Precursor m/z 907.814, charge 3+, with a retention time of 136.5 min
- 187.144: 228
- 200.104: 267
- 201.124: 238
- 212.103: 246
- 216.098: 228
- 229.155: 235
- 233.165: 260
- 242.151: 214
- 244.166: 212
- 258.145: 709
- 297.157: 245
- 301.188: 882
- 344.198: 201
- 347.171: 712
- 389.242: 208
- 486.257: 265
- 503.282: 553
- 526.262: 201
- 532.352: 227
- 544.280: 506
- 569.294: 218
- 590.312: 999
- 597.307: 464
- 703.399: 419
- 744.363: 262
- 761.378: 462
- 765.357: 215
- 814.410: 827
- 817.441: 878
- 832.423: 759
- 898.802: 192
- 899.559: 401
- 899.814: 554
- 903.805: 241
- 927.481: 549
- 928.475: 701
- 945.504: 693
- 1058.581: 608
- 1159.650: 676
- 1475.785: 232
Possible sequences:
1. QAFLTAEALTSISQTTLQNLSNLEK 99%
Modifications: none
Chemical formula: C118H197N31O42
Calculated mass: 2720.4232 Da
Cleavages seen: 13 of 24
Order taken from the database: Q1-A2, L4-E7, T10-I12, S13-T15, L17-Q18, L23-K25
Peak identities:
  389.242 y3
  503.282 y4
  590.312 y5
  703.399 y6
  817.441 y7
  1058.581 y9
  1159.650 y10
  1475.785 y13
  200.104 b2
  347.171 b3
  761.378 b7
  832.423 b8
  945.504 b9
  258.145 y2-H2O
  486.257 y4-NH3
  544.280 b5-NH3
  744.363 b7-NH3
  814.410 b8-H2O
  927.481 b9-H2O
  928.475 b9-NH3
  201.124 int. SI
  216.098 int. SQ
  242.151 int. LQ

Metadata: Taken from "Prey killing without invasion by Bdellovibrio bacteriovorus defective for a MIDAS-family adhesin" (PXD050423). The sample: organism: Escherichia coli prey with Bdellovibrio bacteriovorus predator; strain: B. bacteriovorus HD100 Δbd0875 on E. coli S17-1; material: empty bdelloplasts enriched by Percoll gradient; genotype: predator deletion of bd0875 (MIDAS adhesin). Proteins were proteolysed with trypsin. How were the spectra acquired? On Q Exactive, using HCD.